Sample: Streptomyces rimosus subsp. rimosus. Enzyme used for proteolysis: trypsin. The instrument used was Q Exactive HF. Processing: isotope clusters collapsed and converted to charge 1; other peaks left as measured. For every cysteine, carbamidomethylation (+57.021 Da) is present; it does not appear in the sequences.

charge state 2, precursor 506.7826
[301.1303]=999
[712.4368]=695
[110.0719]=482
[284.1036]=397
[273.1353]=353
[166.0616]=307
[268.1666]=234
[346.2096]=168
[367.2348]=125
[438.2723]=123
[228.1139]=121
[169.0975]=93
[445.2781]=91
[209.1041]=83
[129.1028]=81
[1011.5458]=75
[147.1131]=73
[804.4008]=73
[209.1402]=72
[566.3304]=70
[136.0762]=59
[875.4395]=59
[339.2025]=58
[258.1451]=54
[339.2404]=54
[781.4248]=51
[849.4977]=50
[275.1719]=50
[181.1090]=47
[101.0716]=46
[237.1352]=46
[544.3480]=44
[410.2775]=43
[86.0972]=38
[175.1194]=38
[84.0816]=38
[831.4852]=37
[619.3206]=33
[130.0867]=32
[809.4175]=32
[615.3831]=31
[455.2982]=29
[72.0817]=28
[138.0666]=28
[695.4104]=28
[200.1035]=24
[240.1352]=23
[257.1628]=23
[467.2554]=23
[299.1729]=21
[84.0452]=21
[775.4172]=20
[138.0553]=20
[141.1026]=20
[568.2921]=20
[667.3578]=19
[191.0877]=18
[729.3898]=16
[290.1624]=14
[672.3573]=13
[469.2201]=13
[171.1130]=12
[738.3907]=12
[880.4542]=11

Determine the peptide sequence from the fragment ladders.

The precursor sits at m/z 506.7826 with charge 2+, so the neutral mass is 1011.551 Da.

y ladder as read from the C-terminus, with water plus a proton (19.018) as the base:
y1 147.1131: +128.0953 = K
y2 275.1719: +128.0588 = Q
y3 346.2096: +71.0377 = A
y4 445.2781: +99.0685 = V
y5 544.3480: +99.0699 = V
y6 615.3831: +71.0351 = A
y7 712.4368: +97.0537 = P
y8 849.4977: +137.0609 = H
Last y ion to MH+: 163.06 = Y

b ions read from the N-terminal end; the starting point is a proton (1.007):
b2 301.1303: +300.1230 = a gap consistent with H + Y, or N + W
b4 469.2201: +168.0898 = a gap consistent with A + P
b5 568.2921: +99.0720 = V
b6 667.3578: +99.0657 = V
b7 738.3907: +71.0329 = A
The whole peptide (MH+ - H2O) lies 256.16 above the last b ion, matching a gap consistent with K + Q

The matched peptide is YHPAVVAQK, calculated mass 1011.550 Da.

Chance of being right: 99%
Matched peaks: 147.1131 is y1, 275.1719 is y2, 346.2096 is y3, 445.2781 is y4, 544.3480 is y5, 615.3831 is y6, 712.4368 is y7, 849.4977 is y8, 301.1303 is b2, 469.2201 is b4, 568.2921 is b5, 667.3578 is b6, 738.3907 is b7, 129.1028 is y1-H2O, 130.0867 is y1-NH3, 257.1628 is y2-H2O, 258.1451 is y2-NH3, 695.4104 is y7-NH3, 273.1353 is a2, 141.1026 is int(PA-CO), 169.0975 is int(PA), 171.1130 is int(AV), 200.1035 is int(AQ), 268.1666 is int(PAV), 299.1729 is int(VAQ), 367.2348 is int(PAVV), 438.2723 is int(PAVVA), 566.3304 is int(PAVVAQ), 72.0817 is V immonium, 84.0452 is Q-NH3 immonium, 84.0816 is K-NH3 immonium, 101.0716 is Q immonium, 110.0719 is H immonium, 136.0762 is Y immonium